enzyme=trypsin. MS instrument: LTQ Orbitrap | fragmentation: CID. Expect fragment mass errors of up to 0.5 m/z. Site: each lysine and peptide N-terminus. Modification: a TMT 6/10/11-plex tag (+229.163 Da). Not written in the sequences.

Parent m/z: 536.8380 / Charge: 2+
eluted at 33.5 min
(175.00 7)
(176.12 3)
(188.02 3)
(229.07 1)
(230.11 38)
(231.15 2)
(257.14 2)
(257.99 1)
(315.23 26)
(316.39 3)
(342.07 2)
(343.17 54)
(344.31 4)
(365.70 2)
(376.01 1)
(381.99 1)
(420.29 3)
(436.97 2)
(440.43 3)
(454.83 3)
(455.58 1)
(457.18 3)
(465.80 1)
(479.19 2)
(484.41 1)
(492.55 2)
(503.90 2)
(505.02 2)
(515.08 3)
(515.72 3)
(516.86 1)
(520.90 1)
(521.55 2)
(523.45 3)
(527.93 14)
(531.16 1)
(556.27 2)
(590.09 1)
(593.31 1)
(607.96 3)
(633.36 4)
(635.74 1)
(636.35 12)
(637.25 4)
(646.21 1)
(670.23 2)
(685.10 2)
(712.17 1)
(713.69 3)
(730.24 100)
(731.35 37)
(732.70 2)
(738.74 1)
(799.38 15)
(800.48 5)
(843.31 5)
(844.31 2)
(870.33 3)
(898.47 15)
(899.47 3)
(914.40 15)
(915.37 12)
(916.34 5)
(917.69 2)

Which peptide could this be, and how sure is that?
LPPVYVR (95%)

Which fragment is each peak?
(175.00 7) y1
(176.12 3) ?
(188.02 3) ?
(229.07 1) ?
(230.11 38) ?
(231.15 2) ?
(257.14 2) y2-NH3
(257.99 1) ?
(315.23 26) a1
(316.39 3) ?
(342.07 2) ?
(343.17 54) b1
(344.31 4) ?
(365.70 2) y6++
(376.01 1) ?
(381.99 1) ?
(420.29 3) ?
(436.97 2) ?
(440.43 3) ?
(454.83 3) ?
(455.58 1) ?
(457.18 3) ?
(465.80 1) ?
(479.19 2) ?
(484.41 1) ?
(492.55 2) ?
(503.90 2) ?
(505.02 2) ?
(515.08 3) ?
(515.72 3) ?
(516.86 1) ?
(520.90 1) ?
(521.55 2) ?
(523.45 3) ?
(527.93 14) p-H2O++
(531.16 1) ?
(556.27 2) ?
(590.09 1) ?
(593.31 1) ?
(607.96 3) ?
(633.36 4) y5
(635.74 1) ?
(636.35 12) b4
(637.25 4) b4 M+1
(646.21 1) ?
(670.23 2) ?
(685.10 2) ?
(712.17 1) ?
(713.69 3) ?
(730.24 100) y6
(731.35 37) y6 M+1
(732.70 2) ?
(738.74 1) ?
(799.38 15) b5
(800.48 5) b5 M+1
(843.31 5) ?
(844.31 2) ?
(870.33 3) ?
(898.47 15) b6
(899.47 3) b6 M+1
(914.40 15) ?
(915.37 12) ?
(916.34 5) ?
(917.69 2) ?

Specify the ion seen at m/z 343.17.
The identity of the m/z 343.17 peak is b1: the first residue (L), charge 1+.

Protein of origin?
E1A-binding protein p400 (EP400, Q96L91), residues 2280 to 2286.

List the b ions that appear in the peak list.
b1, b4, b5 and b6.